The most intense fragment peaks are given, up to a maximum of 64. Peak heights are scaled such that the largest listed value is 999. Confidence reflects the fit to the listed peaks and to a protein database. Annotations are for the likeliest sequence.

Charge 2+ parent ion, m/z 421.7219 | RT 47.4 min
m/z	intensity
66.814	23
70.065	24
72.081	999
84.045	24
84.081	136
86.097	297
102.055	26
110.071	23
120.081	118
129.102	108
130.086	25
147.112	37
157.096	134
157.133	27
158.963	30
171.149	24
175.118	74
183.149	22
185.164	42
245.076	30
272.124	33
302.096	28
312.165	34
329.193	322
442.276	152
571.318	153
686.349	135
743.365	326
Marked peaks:
70.065 immonium P
72.081 immonium V
84.045 immonium E-H2O
86.097 immonium L/I
102.055 immonium E
129.102 a2
157.096 b2
175.118 y1
245.076 internal-DE
272.124 b3
302.096 internal-GDE
312.165 y3-NH3
329.193 y3
442.276 y4
571.318 y5
686.349 y6
743.365 y7
Candidate: VGDELPGR
Confidence in the match: confident, 99%
Other contenders: -
Mods: none | Elemental formula: C35H59N11O13 | Intensity explained: 85% | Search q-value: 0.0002 | Observed mass: 841.429 Da | Order taken from the database: P6-G7

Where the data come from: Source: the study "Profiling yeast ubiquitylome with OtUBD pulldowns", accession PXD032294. Sample from Saccharomyces cerevisiae. The study tests an affinity resin built from a high-affinity ubiquitin-binding domain (OtUBD) for enriching ubiquitylated proteins from budding yeast lysates. One experiment compares OtUBD resin with a control resin under native and denaturing lysis. A second compares OtUBD-enriched ubiquitylomes of wild-type yeast with E3 ligase deletion strains (bre1Δ, pib1Δ) by label-free quantitation. The sample: material: whole cell lysate, affinity pulldown eluate; medium: YPD; time: mid-exponential phase. Cleavage enzyme: trypsin. Spectra were acquired on Q Exactive.